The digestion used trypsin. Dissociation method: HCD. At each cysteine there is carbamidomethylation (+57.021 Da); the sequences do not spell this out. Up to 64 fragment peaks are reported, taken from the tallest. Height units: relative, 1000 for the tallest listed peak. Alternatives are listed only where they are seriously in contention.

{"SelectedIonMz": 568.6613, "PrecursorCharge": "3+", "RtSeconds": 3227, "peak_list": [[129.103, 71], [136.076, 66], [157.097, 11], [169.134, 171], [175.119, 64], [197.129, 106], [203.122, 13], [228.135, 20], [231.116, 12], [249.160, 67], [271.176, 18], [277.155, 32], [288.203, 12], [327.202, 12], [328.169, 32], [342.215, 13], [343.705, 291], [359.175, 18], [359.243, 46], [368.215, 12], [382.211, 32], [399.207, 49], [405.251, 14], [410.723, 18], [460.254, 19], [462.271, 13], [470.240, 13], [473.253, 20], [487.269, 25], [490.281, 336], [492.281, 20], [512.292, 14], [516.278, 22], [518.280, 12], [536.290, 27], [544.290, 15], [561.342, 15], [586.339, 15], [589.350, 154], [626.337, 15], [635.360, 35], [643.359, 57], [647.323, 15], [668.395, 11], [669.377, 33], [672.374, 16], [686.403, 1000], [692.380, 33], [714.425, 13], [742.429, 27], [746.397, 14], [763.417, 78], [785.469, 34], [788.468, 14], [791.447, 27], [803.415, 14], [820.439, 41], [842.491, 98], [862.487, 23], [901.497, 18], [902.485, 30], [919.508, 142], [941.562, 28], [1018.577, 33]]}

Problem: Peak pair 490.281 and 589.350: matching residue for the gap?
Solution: The difference is 99.069, which corresponds to valine (V), residue mass 99.068.

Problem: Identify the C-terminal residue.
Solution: The residue is arginine (R).

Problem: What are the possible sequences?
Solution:
1. YLKMVQVGVPVMAIR (prob. 0.99)

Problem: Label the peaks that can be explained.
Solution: 175.119 y1 +R, 288.203 y2 +I, 359.243 y3 +A, 490.281 y4 +M, 589.350 y5 +V, 686.403 y6 +P, 343.705 y6 2+, 785.469 y7 +V, 842.491 y8 +G, 941.562 y9 +V, 277.155 b2 +YL, 405.251 b3 +K, 536.290 b4 +M, 635.360 b5 +V, 763.417 b6 +Q, 382.211 b6 2+, 862.487 b7 +V, 919.508 b8 +G, 460.254 b8 2+, 1018.577 b9 +V, 271.176 y2-NH3, 342.215 y3-NH3, 473.253 y4-NH3, 669.377 y6-NH3, 518.280 b4-H2O, 746.397 b6-NH3, 901.497 b8-H2O, 902.485 b8-NH3, 249.160 a2, 129.103 VG-CO internal, 157.097 VG internal, 169.134 VP-CO internal, 197.129 VP internal, 203.122 MV-CO internal, 228.135 VQ internal, 231.116 MV internal, 327.202 VQV internal, 328.169 PVM internal, 359.175 MVQ internal, 399.207 PVMA internal, 487.269 KMVQ internal, 512.292 PVMAI internal, 136.076 imm Y